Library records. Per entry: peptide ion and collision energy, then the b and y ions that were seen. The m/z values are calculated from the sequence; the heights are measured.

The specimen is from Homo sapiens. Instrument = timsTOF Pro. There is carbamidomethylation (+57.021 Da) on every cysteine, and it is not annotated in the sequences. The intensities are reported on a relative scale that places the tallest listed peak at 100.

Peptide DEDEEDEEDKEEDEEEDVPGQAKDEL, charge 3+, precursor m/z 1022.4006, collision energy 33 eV
245.077 100 b2
360.104 29 b3
376.171 52 y3
429.222 48 y8++
504.266 39 y4
575.304 59 y5
618.189 62 b5
665.312 78 y12++
733.216 38 b6
746.758 71 b12++
760.384 45 y7
851.868 73 y15++
857.436 57 y8
956.505 82 y9
980.437 46 y17++
997.835 66 b16++
1055.349 43 b17++
1071.532 46 y10
1104.883 33 b18++
1245.949 72 b21++
1345.515 38 b23++

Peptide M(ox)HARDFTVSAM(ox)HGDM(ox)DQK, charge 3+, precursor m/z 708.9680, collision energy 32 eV
314.137 31 b5++
438.195 42 b7++
512.240 30 b4
537.234 21 y4
652.261 22 y5
708.811 48 b12++
709.282 100 y6
774.335 19 b6
794.835 33 b14++
875.383 20 b7
974.451 21 b8
1061.483 30 b9

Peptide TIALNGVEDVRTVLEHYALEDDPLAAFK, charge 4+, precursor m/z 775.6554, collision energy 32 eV
286.176 100 b3
365.218 70 y3
646.392 20 y6
866.433 48 y15++
966.491 80 y17++